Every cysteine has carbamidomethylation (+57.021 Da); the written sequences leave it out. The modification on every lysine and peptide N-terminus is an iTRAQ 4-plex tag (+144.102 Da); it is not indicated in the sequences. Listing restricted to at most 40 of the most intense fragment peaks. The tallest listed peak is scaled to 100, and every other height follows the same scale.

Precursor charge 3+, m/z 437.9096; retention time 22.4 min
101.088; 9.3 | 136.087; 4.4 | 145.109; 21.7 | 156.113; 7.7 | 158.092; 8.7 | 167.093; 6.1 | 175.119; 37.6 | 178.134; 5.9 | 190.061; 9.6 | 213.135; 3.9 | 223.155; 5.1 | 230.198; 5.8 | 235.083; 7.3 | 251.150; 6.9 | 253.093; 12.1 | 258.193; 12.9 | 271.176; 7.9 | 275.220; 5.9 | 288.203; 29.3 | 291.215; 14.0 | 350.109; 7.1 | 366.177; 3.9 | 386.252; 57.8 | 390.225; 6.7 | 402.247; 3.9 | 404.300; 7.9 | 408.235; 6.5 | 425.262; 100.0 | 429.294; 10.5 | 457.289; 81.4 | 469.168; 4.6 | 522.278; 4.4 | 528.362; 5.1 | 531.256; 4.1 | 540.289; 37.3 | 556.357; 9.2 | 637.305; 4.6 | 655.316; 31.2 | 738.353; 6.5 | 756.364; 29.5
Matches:
  LQAVTDDHIR - confident
Mods: only the fixed ones | Molecular formula: C53[13C]3H94N17[15N]O18 | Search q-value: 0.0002 | Species: Homo sapiens | Residues whose order the peaks leave open: none
Fragment assignments:
101.088; 9.3 (none) | 136.087; 4.4 (none) | 145.109; 21.7 (cleaved tag) | 156.113; 7.7 (none) | 158.092; 8.7 (y1-NH3) | 167.093; 6.1 (none) | 175.119; 37.6 (y1) | 178.134; 5.9 (none) | 190.061; 9.6 (none) | 213.135; 3.9 (y3++) | 223.155; 5.1 (int HI-CO) | 230.198; 5.8 (a1) | 235.083; 7.3 (none) | 251.150; 6.9 (int HI) | 253.093; 12.1 (int DH) | 258.193; 12.9 (b1) | 271.176; 7.9 (y2-NH3) | 275.220; 5.9 (none) | 288.203; 29.3 (y2) | 291.215; 14.0 (none) | 350.109; 7.1 (none) | 366.177; 3.9 (int DHI) | 386.252; 57.8 (b2) | 390.225; 6.7 (none) | 402.247; 3.9 (none) | 404.300; 7.9 (none) | 408.235; 6.5 (y3-NH3) | 425.262; 100.0 (y3) | 429.294; 10.5 (a3) | 457.289; 81.4 (b3) | 469.168; 4.6 (int TDDH) | 522.278; 4.4 (y4-H2O) | 528.362; 5.1 (a4) | 531.256; 4.1 (none) | 540.289; 37.3 (y4) | 556.357; 9.2 (b4) | 637.305; 4.6 (y5-H2O) | 655.316; 31.2 (y5) | 738.353; 6.5 (y6-H2O) | 756.364; 29.5 (y6)

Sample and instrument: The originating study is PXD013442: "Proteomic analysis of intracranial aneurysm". The material is from Homo sapiens. Sample conditions: material: brain vessel tissue; groups in itraq mix: control and three intracranial aneurysm subgroups (pooled). For digestion, trypsin was used. Fragmentation was carried out by HCD, with LTQ Orbitrap as the instrument.